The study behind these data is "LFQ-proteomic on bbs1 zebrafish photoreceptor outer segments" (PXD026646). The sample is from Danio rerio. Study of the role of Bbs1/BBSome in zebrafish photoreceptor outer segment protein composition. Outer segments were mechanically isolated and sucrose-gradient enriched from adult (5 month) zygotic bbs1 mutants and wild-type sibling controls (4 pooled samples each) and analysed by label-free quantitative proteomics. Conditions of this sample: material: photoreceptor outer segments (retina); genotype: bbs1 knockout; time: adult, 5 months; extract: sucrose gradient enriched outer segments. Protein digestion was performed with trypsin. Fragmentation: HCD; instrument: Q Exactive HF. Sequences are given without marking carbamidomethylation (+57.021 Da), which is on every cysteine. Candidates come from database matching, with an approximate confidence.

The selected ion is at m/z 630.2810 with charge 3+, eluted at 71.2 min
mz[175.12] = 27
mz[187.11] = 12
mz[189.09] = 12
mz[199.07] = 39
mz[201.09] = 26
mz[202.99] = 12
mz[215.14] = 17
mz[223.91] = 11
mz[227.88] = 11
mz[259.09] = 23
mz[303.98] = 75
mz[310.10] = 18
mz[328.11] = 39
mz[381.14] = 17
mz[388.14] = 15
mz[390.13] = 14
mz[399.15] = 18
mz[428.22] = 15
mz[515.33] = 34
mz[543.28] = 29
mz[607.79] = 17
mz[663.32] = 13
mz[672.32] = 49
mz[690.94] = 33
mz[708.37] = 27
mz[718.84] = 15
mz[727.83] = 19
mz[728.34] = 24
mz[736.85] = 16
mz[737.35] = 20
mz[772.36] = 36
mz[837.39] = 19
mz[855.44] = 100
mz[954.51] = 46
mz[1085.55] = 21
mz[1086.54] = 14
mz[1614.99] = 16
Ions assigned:
175.12  y1
708.37  y5
855.44  y6
428.22  y6^2+
954.51  y7
1085.55  y8
543.28  y8^2+
607.79  y9^2+
672.32  y10^2+
736.85  y11^2+
772.36  y12^2+
663.32  y10-H2O^2+
727.83  y11-H2O^2+
199.07  b2-H2O
328.11  b3-H2O
399.15  b4-H2O
189.09  a2
201.09  internal-EA
259.09  internal-EE
388.14  internal-EEE
390.13  internal-EEM
728.34  y11-H2O^2+ M+1
737.35  y11^2+ M+1
Possible sequences:
1) ESEAEEEMVFEEFKR (prob. 99%)
Chemical formula: C81H121N19O31S | Precursor error: +0.8 ppm | Matched intensity: 68% | Bond coverage: 9 of 14 | Species: Danio rerio | Measured neutral mass: 1887.821 Da | Stretches of unproven order: E1-E3, E11-K14